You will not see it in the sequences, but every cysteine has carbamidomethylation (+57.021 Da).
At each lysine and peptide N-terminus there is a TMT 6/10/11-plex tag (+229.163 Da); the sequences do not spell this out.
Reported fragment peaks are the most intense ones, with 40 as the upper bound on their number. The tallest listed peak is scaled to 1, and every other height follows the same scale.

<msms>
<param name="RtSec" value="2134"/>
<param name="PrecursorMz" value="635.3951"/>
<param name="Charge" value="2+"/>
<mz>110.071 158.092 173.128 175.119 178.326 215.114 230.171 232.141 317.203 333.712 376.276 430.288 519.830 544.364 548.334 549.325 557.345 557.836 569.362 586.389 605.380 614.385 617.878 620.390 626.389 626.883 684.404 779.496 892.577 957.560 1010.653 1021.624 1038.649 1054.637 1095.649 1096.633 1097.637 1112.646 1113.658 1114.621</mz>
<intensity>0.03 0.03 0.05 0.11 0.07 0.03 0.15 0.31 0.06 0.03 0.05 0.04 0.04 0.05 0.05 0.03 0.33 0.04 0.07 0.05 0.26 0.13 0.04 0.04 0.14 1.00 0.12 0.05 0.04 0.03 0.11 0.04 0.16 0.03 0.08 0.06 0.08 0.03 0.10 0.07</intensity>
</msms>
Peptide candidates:
- SIRPLLEGR [firm, 99%]
Modified residues: only the fixed ones; Elemental formula: C53[13C]4H101N16[15N]O15; Precursor mass error: -0.9 ppm; Matched intensity: 62%; Bond coverage: 5 of 8; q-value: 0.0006; Protein match: ATP-dependent RNA helicase DDX18 (DDX18, Q9NVP1); Position in protein: 209-217; Observed mass: 1268.776 Da; Order not shown by the fragments: P4-E7
Peak assignments: 158.09 -> y1-NH3+ | 175.12 -> y1+ | 215.11 -> y2-NH3+ | 230.17 -> whole tag | 232.14 -> y2+ | 317.20 -> b1+ | 333.71 -> b4-NH3++ | 430.29 -> b2+ | 519.83 -> b7++ | 548.33 -> b8++ | 569.36 -> b3-NH3+ | 586.39 -> b3+ | 626.39 -> prec-H2O++ | 626.88 -> prec-NH3++ | 684.40 -> y6+ | 779.50 -> b5-NH3+ | 892.58 -> b6-NH3+ | 1010.65 -> a7+ | 1021.62 -> b7-NH3+ | 1038.65 -> b7+

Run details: The analysed material came from Homo sapiens. Sample conditions: material: cultured cells. The enzyme used for digestion was trypsin. Instrument = Orbitrap Fusion Lumos; fragmentation = HCD.